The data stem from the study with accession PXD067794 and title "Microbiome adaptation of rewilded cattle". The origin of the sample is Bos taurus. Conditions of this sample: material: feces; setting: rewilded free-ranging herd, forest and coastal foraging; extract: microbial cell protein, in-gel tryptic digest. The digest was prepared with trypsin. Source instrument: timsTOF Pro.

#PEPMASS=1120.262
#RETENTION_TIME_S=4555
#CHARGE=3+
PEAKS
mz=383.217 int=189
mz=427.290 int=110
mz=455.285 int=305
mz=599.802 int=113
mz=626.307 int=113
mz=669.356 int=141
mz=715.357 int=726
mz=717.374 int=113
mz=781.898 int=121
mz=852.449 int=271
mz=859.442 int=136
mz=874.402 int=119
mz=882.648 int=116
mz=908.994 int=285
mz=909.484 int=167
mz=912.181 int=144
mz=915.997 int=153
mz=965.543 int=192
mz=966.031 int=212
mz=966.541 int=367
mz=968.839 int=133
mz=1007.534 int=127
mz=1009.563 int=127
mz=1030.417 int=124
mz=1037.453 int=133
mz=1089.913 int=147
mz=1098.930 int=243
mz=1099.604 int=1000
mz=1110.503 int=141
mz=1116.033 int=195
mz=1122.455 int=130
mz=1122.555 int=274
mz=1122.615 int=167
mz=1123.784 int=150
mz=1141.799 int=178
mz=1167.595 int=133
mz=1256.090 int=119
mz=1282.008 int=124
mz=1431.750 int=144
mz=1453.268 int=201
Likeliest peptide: VLELPYEGKDLSM[Oxidation]VILLPDDIQDEATGLKK
Confidence: about even
Assigned peaks: 715.357 -> y13^2+, 455.285 -> b4, 852.449 -> b15^2+, 908.994 -> b16^2+, 965.543 -> b17^2+, 1099.604 -> y20-NH3^2+, 427.290 -> a4, 1098.930 -> parent-CH4SO^3+